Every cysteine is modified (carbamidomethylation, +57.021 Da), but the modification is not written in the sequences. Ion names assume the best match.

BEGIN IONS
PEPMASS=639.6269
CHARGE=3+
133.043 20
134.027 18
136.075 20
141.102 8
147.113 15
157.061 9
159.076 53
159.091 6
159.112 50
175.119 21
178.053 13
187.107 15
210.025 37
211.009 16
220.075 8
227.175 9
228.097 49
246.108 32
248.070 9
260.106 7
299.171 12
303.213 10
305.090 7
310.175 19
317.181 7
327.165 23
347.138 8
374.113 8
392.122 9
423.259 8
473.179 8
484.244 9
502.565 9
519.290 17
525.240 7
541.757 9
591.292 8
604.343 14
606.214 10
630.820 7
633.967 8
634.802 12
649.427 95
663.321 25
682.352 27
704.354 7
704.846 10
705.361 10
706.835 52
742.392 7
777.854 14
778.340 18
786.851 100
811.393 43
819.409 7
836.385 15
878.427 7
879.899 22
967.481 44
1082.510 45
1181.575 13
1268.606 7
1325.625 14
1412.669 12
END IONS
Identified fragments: 147.113 y_1 +K, 303.213 y_2 +R, 519.290 y_4 +SE, 682.352 y_5 +Y, 811.393 y_6 +E, 967.481 y_8 +GV, 484.244 y_8++, 1082.510 y_9 +D, 541.757 y_9++, 1181.575 y_10 +V, 591.292 y_10++, 1268.606 y_11 +S, 634.802 y_11++, 1325.625 y_12 +G, 663.321 y_12++, 1412.669 y_13 +S, 706.835 y_13++, 786.851 y_14++ +C, 836.385 y_15++ +V, 879.899 y_16++ +S, 159.076 b_2 +SA, 246.108 b_3 +S, 778.340 y_14-NH3++, 228.097 b_3-H2O, 327.165 b_4-H2O, 159.112 int(SV-CO), 187.107 int(SV), 220.075 int(CS-CO), 248.070 int(CS), 260.106 int(VC), 305.090 int(CSG), 347.138 int(SVC), 392.122 int(CSGS), 133.043 C(cam) immonium, 136.075 Y immonium
Candidate sequences:
#1 SASVCSGSVDGVEYSERK (prob. 99%)
Molecular formula: C77H125N23O32S
Calculated monoisotopic mass: 1915.8582 Da
Mass error: +0.4 ppm
Protein's organism: Mus musculus
Residues the ladder does not order: S1-A2, G11-V12, S15-E16

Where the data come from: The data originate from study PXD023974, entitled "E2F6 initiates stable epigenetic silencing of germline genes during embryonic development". Sample origin: Mus musculus. The sample: strain: E14TG2a embryonic stem cells; material: nuclear extract; genotype: 3xHA-E2F6 expressing; treatment: anti-HA immunoprecipitation. Spectra were acquired on Q Exactive Plus.